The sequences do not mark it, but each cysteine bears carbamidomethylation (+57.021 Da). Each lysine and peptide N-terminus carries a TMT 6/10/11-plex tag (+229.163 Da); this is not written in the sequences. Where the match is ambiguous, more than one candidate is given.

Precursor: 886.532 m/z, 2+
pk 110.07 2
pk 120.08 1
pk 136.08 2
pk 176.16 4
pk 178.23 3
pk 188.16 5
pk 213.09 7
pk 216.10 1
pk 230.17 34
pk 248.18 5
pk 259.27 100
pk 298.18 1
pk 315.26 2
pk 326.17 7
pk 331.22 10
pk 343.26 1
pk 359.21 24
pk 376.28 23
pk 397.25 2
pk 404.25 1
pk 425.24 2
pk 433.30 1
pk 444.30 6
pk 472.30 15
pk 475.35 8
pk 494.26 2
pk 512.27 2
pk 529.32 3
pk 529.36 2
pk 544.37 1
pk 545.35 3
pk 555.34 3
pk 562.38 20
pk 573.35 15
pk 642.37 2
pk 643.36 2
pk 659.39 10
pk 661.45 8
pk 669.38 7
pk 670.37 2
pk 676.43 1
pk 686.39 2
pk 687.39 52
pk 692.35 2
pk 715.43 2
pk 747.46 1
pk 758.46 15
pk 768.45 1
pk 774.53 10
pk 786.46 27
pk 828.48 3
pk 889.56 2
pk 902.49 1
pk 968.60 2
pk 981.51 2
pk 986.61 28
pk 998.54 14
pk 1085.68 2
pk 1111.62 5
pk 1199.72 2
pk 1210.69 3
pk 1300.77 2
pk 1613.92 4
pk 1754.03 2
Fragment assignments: 376.28 (y1+ +K); 475.35 (y2+ +V); 562.38 (y3+ +S); 661.45 (y4+ +V); 774.53 (y5+ +I); 889.56 (y6+ +D); 986.61 (y7+ +P); 1085.68 (y8+ +V); 1199.72 (y9+ +N); 1300.77 (y10+ +T); 359.21 (b1+ +E); 472.30 (b2+ +L); 573.35 (b3+ +T); 687.39 (b4+ +N); 786.46 (b5+ +V); 998.54 (b7+ +PD); 1111.62 (b8+ +I); 1210.69 (b9+ +V); 544.37 (y3-H2O+); 968.60 (y7-H2O+); 555.34 (b3-H2O+); 669.38 (b4-H2O+); 768.45 (b5-H2O+); 981.51 (b7-NH3+); 331.22 (a1+); 444.30 (a2+); 545.35 (a3+); 659.39 (a4+); 758.46 (a5+); 213.09 (internal PD); 216.10 (internal TN); 326.17 (internal PDI); 425.24 (internal VPDI); 512.27 (internal PDIVS); 230.17 (intact tag)
Ranking:
- ELTNVPDIVSVK (prob. 99%)
Elemental formula: C74[13C]8H140N16[15N]2O24
Calculated monoisotopic mass: 1771.0497 Da
Backbone bonds with an ion: 11 of 11
Source protein: D-3-phosphoglycerate dehydrogenase (serA, P35136)
Residues: 509-520
Residues the ladder does not order: none

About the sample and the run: In terms of species, the sample is from Bacillus subtilis PY79. Sample conditions: strain: PY79; material: mature spores; extract: high pH reversed-phase peptide fraction; fraction: 4. Digestion of the proteins employed trypsin. Spectra from Orbitrap Fusion.